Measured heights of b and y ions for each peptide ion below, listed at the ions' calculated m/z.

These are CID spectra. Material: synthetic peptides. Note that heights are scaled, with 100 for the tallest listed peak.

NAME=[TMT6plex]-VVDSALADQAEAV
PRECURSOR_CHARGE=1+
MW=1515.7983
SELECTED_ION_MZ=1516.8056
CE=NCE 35
{1000.551, 100} b8 | {1328.690, 75} b11 | {1399.727, 66} b12 | {1128.610, 48} b9 | {1199.647, 45} b10 |
{814.487, 41} b6 | {543.334, 37} b3 | {885.524, 36} b7 | {701.403, 30} b5 | {630.366, 14} b4 |
{428.307, 2} b2

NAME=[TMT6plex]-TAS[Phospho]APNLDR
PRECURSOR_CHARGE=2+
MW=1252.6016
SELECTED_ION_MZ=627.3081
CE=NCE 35
{569.253, 100} b3 | {685.363, 50} y6 | {614.326, 25} y5 | {1079.497, 18} b8 | {402.255, 7} b2 |
{852.361, 5} y7 | {331.218, 4} b1 | {403.230, 4} y3 | {640.290, 4} b4 | {964.470, 4} b7 |
{290.146, 2} y2 | {851.386, 2} b6 | {737.343, 1} b5

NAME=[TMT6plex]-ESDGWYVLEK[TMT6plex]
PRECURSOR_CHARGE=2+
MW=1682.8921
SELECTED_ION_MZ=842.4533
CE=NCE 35
{561.272, 100} b3 | {1123.635, 91} y7 | {618.293, 42} b4 | {1066.504, 34} b7 | {967.436, 29} b6 |
{376.276, 27} y1 | {804.373, 27} b5 | {880.534, 27} y5 | {717.471, 22} y4 | {1308.631, 21} b9 |
{505.318, 20} y2 | {562.321, 16} y7^2 | {1179.588, 16} b8 | {1325.694, 15} y9 | {359.213, 14} b1 |
{619.835, 9} y8^2 | {446.245, 7} b2 | {1238.662, 6} y8

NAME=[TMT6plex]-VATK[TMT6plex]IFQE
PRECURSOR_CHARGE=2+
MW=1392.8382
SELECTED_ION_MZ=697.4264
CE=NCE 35
{559.871, 100} b6^2 | {623.900, 92} b7^2 | {486.336, 68} b5^2 | {429.794, 53} b4^2 | {1065.614, 51} y7 |
{329.239, 24} b1 | {994.577, 20} y6 | {400.276, 14} b2 | {893.529, 12} y5 | {971.665, 11} b5 |
{858.581, 9} b4 | {1118.734, 9} b6 | {501.323, 8} b3 | {276.119, 4} y2 | {423.187, 1} y3 |
{536.271, 1} y4

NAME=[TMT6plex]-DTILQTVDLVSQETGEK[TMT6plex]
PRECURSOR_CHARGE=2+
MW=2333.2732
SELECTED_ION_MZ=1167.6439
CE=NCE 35
{1007.521, 100} y7 | {1115.615, 95} b8 | {1219.673, 70} y9 | {1334.700, 51} y10 | {1327.767, 48} b10 |
{800.472, 43} b5 | {1228.699, 42} b9 | {1106.589, 39} y8 | {672.413, 37} b4 | {1534.816, 33} y12 |
{559.329, 30} b3 | {901.519, 26} b6 | {663.387, 24} y4 | {1433.769, 24} y11 | {1000.588, 20} b7 |
{1775.959, 18} y14 | {446.245, 17} b2 | {792.430, 16} y5 | {562.340, 13} y3 | {1662.875, 12} y13 |
{376.276, 11} y1 | {920.489, 10} y6 | {1671.900, 9} b13 | {1959.012, 7} b16 | {345.197, 6} b1 |
{1414.799, 6} b11 | {1990.091, 6} y16 | {1772.948, 4} b14 | {505.318, 3} y2 | {1542.858, 3} b12 |
{1889.043, 3} y15 | {1829.969, 2} b15

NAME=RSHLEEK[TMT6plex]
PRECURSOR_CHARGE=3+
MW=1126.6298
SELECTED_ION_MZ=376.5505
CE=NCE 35
{312.167, 100} b5^2 | {505.318, 95} y2 | {381.199, 59} b3 | {247.645, 51} b4^2 | {634.361, 37} y3 |
{494.283, 23} b4 | {244.140, 12} b2 | {486.272, 6} y6^2 | {191.103, 5} b3^2 | {442.756, 5} y5^2 |
{623.326, 4} b5 | {317.684, 3} y3^2 | {188.642, 2} y1^2 | {747.445, 2} y4

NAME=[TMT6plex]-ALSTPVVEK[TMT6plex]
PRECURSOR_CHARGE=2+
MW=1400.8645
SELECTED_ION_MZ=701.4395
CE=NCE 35
{800.508, 100} y5 | {602.371, 61} b4 | {988.588, 36} y7 | {376.276, 34} y1 | {501.323, 33} b3 |
{414.291, 30} b2 | {301.207, 25} b1 | {505.318, 23} y2 | {901.556, 23} y6 | {1101.672, 23} y8 |
{1026.603, 21} b8 | {604.387, 19} y3 | {897.561, 16} b7 | {798.492, 12} b6

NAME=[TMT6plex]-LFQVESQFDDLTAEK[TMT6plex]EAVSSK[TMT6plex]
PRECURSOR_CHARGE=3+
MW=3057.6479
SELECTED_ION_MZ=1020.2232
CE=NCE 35
{868.496, 100} y12^2 | {810.982, 86} y11^2 | {1255.165, 68} b18^2 | {1438.705, 60} b10 | {1221.144, 57} y18^2 |
{1323.678, 54} b9 | {846.492, 53} b5 | {999.543, 51} y14^2 | {1170.112, 50} b16^2 | {603.877, 46} y7^2 |
{1107.089, 44} y16^2 | {1358.708, 44} y20^2 | {1171.610, 40} y17^2 | {1205.631, 40} b17^2 | {550.340, 38} y3 |
{618.381, 38} b3 | {720.445, 33} y5 | {717.450, 31} b4 | {1105.591, 25} b15^2 | {926.009, 24} y13^2 |
{1061.583, 24} b7 | {703.916, 22} y9^2 | {849.488, 22} y6 | {1406.826, 22} y9 | {933.524, 21} b6 |
{1206.746, 21} y7 | {490.323, 19} b2 | {754.440, 19} y10^2 | {1298.681, 19} b19^2 | {376.276, 18} y1 |
{1285.173, 17} y19^2 | {649.408, 15} y4 | {668.398, 15} y8^2 | {463.308, 14} y2 | {1063.573, 14} y15^2 |
{1208.651, 14} b8 | {1335.788, 14} y8 | {343.254, 12} b1 | {1342.197, 11} b20^2 | {1507.873, 10} y10 |
{1852.917, 10} b14 | {1652.837, 8} b12 | {1551.789, 7} b11 | {1620.957, 7} y11 | {1723.874, 4} b13 |
{1735.984, 4} y12 | {1851.011, 3} y13 | {1998.080, 1} y14

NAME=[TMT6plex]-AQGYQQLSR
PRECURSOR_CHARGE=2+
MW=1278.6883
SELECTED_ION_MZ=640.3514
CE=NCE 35
{905.468, 100} b6 | {851.437, 85} y7 | {979.496, 81} y8 | {777.409, 71} b5 | {486.287, 67} b3 |
{649.351, 58} b4 | {429.266, 56} b2 | {1018.552, 53} b7 | {1105.584, 53} b8 | {301.207, 44} b1 |
{794.416, 25} y6 | {503.294, 17} y4 | {375.235, 9} y3 | {262.151, 8} y2 | {490.251, 4} y8^2 |
{397.711, 2} y6^2 | {426.222, 2} y7^2